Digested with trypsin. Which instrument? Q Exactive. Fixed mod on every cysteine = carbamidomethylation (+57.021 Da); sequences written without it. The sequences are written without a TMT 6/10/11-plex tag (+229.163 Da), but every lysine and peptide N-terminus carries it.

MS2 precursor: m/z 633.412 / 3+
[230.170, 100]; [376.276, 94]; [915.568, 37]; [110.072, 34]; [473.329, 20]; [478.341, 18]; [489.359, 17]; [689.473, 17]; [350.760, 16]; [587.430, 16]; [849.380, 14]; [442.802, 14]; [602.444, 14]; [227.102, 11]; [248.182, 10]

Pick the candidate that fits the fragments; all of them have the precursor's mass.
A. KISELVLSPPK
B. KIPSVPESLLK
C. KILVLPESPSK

Answer: B

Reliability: 0.99
Fragment assignments: 227.10 int PE, 230.17 cleaved tag, 350.76 b2²⁺, 376.28 y1, 442.80 b4²⁺, 489.36 y2, 587.43 b1, 602.44 y3, 689.47 y4, 915.57 y6